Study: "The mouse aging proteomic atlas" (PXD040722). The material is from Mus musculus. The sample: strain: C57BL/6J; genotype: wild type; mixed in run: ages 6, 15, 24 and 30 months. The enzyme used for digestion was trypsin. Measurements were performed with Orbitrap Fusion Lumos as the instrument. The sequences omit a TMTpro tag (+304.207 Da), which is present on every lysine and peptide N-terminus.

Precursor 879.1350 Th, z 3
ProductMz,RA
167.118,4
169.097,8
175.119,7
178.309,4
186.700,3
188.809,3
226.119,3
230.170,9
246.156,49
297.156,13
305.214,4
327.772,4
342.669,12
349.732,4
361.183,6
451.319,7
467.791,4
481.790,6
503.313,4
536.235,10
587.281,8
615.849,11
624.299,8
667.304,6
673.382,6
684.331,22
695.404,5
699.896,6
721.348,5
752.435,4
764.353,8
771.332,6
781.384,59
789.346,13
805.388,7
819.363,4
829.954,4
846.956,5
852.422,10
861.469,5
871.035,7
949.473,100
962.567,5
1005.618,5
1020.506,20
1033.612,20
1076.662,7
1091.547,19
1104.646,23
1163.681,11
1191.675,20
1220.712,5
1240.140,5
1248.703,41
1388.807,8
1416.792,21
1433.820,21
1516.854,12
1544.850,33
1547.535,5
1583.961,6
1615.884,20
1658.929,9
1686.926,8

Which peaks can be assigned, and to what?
[(169.097, "PA internal"), (175.119, "y1"), (226.119, "GPA internal"), (246.156, "y2"), (297.156, "PAQ internal"), (305.214, "intact tag"), (342.669, "y6^2"), (361.183, "y3"), (481.790, "b6^2"), (536.235, "PPPED internal"), (587.281, "y5"), (615.849, "b10-H2O^2"), (667.304, "y6-NH3"), (673.382, "b11^2"), (684.331, "y6"), (699.896, "b12-H2O^2"), (752.435, "b4"), (764.353, "y7-NH3"), (781.384, "y7"), (852.422, "y8"), (949.473, "y9"), (962.567, "b6"), (1005.618, "a7"), (1020.506, "y10"), (1033.612, "b7"), (1091.547, "y11"), (1104.646, "b8"), (1163.681, "a9"), (1191.675, "b9"), (1220.712, "a10"), (1248.703, "b10"), (1416.792, "b12"), (1516.854, "a13"), (1544.850, "b13"), (1615.884, "b14"), (1658.929, "a15"), (1686.926, "b15")]

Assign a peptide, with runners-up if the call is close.
RGSFPLAASGPAQAAPAPPPEDAR (prob. 99%)

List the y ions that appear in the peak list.
y1, y2, y3, y5, y6, y7, y8, y9, y10 and y11.

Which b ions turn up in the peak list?
b4, b6, b7, b8, b9, b10, b11, b12, b13, b14 and b15.